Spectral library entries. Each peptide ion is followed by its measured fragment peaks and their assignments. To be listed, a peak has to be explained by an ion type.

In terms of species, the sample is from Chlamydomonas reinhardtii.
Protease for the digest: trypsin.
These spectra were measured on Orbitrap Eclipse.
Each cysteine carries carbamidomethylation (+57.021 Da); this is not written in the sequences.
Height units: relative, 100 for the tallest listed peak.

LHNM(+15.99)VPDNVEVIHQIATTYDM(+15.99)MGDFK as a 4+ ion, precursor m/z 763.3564
251.150	44	b2
294.181	69	y2
466.230	39	y4
511.702	43	y8++
512.229	32	b4
518.748	40	b9++
597.270	32	y5
611.297	100	b5
744.305	46	y6
758.854	53	parent-H2O++++
759.105	76	parent-NH3++++
759.355	64	parent-NH3++++ M+1
795.334	27	y7-CH4SO
821.902	36	b14++
822.401	47	b14++ M+1
859.332	99	y7
878.446	34	b15++
878.949	42	b15++ M+1
913.964	70	b16++
937.420	44	b8
955.484	47	b17-H2O++
964.488	27	b17++
964.989	49	b17++ M+1
1006.007	34	b18-H2O++
1015.012	24	b18++
1022.395	82	y8
1123.442	39	y9
Posterior probability: 85%
Also possible: LHNM(+15.99)VPDNVEVIHQIATTYDMM(+15.99)GDFK - 15%

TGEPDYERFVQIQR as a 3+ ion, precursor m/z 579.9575
159.076	19	b2
175.119	9	y1
260.124	4	a3
288.119	13	b3
473.782	5	y7++
484.253	16	y11+++
484.587	21	y11+++ M+1
538.304	5	y8++
619.836	13	y9++
677.348	5	y10++
725.876	100	y11++
790.396	5	y12++
790.898	8	y12++ M+1
818.908	13	y13++
819.409	15	y13++ M+1
Posterior probability: 99%